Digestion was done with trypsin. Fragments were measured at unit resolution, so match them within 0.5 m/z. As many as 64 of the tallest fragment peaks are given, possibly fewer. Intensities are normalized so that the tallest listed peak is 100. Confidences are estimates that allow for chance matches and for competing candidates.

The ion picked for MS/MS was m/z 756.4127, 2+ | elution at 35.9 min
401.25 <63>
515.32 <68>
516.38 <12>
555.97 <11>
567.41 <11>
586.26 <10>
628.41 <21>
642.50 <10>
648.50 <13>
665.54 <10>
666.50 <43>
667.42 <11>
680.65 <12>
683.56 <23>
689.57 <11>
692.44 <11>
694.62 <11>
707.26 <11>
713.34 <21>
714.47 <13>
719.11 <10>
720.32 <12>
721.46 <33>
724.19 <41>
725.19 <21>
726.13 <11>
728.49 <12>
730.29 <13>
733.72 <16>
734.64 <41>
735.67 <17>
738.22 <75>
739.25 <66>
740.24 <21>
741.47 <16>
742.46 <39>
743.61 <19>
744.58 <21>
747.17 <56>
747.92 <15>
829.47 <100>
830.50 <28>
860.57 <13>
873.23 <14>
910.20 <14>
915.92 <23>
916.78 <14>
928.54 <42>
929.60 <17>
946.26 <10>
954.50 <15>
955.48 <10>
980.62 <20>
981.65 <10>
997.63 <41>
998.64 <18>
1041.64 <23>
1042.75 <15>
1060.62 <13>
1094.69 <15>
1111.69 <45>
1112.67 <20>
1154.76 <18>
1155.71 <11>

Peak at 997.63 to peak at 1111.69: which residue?
The spacing of 114.06 matches asparagine (N), whose residue mass is 114.04.

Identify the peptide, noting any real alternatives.
GNSVLLVSNLNPER (0.99)

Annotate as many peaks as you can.
y3+ (401.25); y4+ (515.32); y4+ M+1 (516.38); b6-NH3+ (567.41); y5+ (628.41); b7-H2O+ (665.54); b7+ (683.56); y6+ (742.46); y6+ M+1 (743.61); prec-H2O++ (747.17); y7+ (829.47); y7+ M+1 (830.50); y8+ (928.54); y8+ M+1 (929.60); b10-NH3+ (980.62); b10-NH3+ M+1 (981.65); b10+ (997.63); b10+ M+1 (998.64); y9+ (1041.64); y9+ M+1 (1042.75); b11+ (1111.69); b11+ M+1 (1112.67); y10+ (1154.76); y10+ M+1 (1155.71)